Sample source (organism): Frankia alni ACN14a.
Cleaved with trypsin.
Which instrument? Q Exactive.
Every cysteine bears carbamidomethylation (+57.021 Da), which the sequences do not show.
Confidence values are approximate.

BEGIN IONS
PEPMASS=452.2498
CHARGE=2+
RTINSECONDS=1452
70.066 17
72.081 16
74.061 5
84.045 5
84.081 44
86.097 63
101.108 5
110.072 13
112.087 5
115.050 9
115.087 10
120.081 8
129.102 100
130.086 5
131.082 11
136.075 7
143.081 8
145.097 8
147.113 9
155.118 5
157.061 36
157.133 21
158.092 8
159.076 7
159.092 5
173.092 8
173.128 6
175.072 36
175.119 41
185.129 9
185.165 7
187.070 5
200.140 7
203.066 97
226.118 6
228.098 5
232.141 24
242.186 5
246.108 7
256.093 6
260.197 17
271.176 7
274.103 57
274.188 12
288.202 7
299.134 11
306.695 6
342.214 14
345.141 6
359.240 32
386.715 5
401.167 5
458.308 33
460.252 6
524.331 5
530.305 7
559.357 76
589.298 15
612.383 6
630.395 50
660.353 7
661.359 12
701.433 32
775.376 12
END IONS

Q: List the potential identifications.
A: SDAATVALR
Chance of being right: 0.99

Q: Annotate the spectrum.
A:
y1: 175.119
y2: 288.202
y3: 359.240
y4: 458.308
y5: 559.357
y6: 630.395
y7: 701.433
b2: 203.066
b3: 274.103
b4: 345.141
y1-NH3: 158.092
y2-NH3: 271.176
y3-NH3: 342.214
y6-H2O: 612.383
y6-H2O^2: 306.695
b3-H2O: 256.093
a2: 175.072
a3: 246.108
int. AA-CO: 115.087
int. AA: 143.081
int. AT-CO: 145.097
int. AL-CO: 157.133
int. DA-CO: 159.076
int. AT: 173.092
int. AL: 185.129
int. DA: 187.070
immonium V: 72.081
immonium T: 74.061
immonium L/I: 86.097
immonium R-NH3: 112.087

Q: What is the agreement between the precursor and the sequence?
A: Taking 452.2483 as the calculated m/z, the error equals +3.2 ppm.

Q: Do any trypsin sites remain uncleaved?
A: Missed cleavages: none.